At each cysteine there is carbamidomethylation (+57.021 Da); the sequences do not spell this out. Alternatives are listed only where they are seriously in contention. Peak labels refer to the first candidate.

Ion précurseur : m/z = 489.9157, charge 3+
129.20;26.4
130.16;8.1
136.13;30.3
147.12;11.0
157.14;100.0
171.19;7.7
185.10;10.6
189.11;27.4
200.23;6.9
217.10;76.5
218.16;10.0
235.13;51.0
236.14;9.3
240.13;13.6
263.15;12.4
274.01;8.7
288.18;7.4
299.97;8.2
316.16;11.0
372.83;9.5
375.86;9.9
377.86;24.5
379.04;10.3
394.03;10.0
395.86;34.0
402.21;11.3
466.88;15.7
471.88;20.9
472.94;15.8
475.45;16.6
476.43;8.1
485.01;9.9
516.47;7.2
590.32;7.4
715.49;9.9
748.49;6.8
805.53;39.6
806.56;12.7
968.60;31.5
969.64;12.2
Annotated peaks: a2 = 157.14, y8 = 805.53, y9 = 968.60, imm(Y) = 136.13, y1-H2O = 129.20, y4 = 475.45, y8 isotope = 806.56, y9 isotope = 969.64, y1 = 147.12, b2 = 185.10, y9++ = 485.01, y5 = 590.32, y7 = 748.49
Match: AISEVYGSADAKEK (prob. 99%)
Molecular formula: C63H102N16O24; Intensity explained: 41%; Observed mass: 1466.725 Da; Order taken from the database: A1-I2, S3-V5, S8-A9, A11-E13

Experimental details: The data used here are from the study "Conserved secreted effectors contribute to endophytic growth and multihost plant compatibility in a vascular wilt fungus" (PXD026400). This sample is of Fusarium oxysporum f. sp. lycopersici 4287 origin. Experimental condition: strain: 4287; extract: secreted proteins, 3 kDa cutoff concentrate, in-gel trypsin digest. Enzyme: trypsin. These spectra were measured on LTQ Orbitrap Elite. The fragment scans are low resolution (about ±0.5 m/z).